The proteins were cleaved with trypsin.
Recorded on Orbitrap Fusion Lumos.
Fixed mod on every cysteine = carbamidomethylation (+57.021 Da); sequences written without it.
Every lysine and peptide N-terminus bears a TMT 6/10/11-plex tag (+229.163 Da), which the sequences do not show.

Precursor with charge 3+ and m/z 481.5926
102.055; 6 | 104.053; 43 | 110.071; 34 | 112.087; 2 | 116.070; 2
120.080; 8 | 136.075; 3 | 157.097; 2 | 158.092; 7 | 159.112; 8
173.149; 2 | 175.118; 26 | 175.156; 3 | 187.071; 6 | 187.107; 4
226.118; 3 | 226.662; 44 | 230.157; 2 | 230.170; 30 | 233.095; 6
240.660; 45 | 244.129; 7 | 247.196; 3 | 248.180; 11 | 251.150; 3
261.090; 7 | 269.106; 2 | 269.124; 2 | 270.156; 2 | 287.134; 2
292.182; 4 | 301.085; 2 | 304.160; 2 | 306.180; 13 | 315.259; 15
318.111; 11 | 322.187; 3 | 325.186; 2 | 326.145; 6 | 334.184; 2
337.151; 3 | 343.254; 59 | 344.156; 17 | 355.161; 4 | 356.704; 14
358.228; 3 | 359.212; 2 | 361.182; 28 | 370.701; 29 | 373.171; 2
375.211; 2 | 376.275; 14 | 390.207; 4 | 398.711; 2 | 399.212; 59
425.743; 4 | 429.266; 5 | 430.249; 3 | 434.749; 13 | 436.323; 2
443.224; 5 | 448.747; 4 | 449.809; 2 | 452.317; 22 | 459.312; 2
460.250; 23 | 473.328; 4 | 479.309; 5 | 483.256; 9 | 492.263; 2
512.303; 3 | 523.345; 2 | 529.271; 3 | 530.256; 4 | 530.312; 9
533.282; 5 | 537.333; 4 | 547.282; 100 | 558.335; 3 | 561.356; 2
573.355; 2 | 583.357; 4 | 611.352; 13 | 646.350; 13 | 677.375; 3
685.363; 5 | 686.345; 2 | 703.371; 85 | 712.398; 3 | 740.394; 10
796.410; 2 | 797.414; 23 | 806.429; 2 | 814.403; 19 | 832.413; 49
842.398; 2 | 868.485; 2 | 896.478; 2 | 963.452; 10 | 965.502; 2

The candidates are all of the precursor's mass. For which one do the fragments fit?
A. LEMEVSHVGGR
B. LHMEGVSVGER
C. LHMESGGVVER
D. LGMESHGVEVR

B, that is, LHMEGVSVGER. Matched fragment ions of the b and y series: 2 for A, 20 for B, 11 for C and 2 for D.

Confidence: 99%
Fragment ions: 102.055: Imm-E, 104.053: Imm-M, 110.071: Imm-H, 112.087: Imm-R-NH3, 157.097: int GV, 158.092: y1-NH3, 159.112: int VS-CO, 175.118: y1, 187.071: int EG, 187.107: int VS, 226.118: int GVS-H2O, 230.170: tag ion, 233.095: int ME-CO, 240.660: b2 2+, 244.129: int GVS, 261.090: int ME, 269.106: int HM, 287.134: y2-NH3, 304.160: y2, 306.180: b3 2+, 315.259: a1, 318.111: int MEG, 343.254: b1, 344.156: y3-NH3, 361.182: y3, 370.701: b4 2+, 373.171: int EGVS, 390.207: b5-H2O 2+, 399.212: b5 2+, 443.224: y4-NH3, 448.747: b6 2+, 452.317: a2, 460.250: y4, 483.256: b7-H2O 2+, 492.263: b7 2+, 529.271: y5-H2O, 530.256: y5-NH3, 547.282: y5, 583.357: a3, 611.352: b3, 646.350: y6, 685.363: y7-H2O, 686.345: y7-NH3, 703.371: y7, 712.398: a4, 740.394: b4, 797.414: b5, 814.403: y8-H2O, 832.413: y8, 868.485: a6, 896.478: b6, 963.452: y9, 965.502: b7-H2O